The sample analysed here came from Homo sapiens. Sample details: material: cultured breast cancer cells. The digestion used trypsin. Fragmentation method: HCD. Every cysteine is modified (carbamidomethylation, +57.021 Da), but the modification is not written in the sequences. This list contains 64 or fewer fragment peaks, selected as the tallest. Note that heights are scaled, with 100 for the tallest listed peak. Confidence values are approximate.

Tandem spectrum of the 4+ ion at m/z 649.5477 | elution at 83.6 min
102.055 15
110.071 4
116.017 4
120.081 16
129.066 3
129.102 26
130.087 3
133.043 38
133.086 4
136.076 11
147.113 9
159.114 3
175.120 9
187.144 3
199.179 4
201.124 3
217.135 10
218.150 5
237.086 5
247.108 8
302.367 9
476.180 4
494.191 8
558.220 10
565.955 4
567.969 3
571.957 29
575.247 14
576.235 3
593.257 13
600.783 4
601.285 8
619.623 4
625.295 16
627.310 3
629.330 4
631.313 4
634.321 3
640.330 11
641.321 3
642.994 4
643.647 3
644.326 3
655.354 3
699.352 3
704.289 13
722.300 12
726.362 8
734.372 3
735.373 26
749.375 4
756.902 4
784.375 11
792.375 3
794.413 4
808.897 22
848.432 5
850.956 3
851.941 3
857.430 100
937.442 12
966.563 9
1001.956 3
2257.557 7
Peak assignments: 857.43 (y14(2+)), 133.04 (imm C(cam)), 571.96 (y14(3+)), 129.10 (y1-H2O), 735.37 (y12(2+)), 808.90 (y13(2+)), 120.08 (imm F), 625.30 (y15(3+)), 102.06 (imm E), 575.25 (b5-H2O), 704.29 (b6-H2O), 593.26 (b5), 937.44 (y15(2+)), 722.30 (b6), 136.08 (imm Y), 966.56 (y8), 147.11 (y1), 494.19 (b4), 726.36 (y12-H2O(2+)), 848.43 (y14-H2O(2+)), 218.15 (y2), 476.18 (b4-H2O), 201.12 (y2-NH3), 130.09 (y1-NH3), 1001.96 (y16(2+)), 655.35 (y11(2+)), 576.24 (b5-NH3)
Call: QYDSVECPFCDEVSKYEKLAK [0.99]
Mods: only the fixed ones; Chemical formula: C113H171N27O39S2; Monoisotopic mass: 2594.1669 Da; Mass error: -2.0 ppm; Bonds covered: 10 of 20; From protein: Cyclin-dependent kinase 9 (CDK9, P50750); Residues: 4-24; Protein's organism: Homo sapiens; Precursor neutral mass: 2594.162 Da; Stretches of unproven order: Q1-S4, D11-V13, S14-L19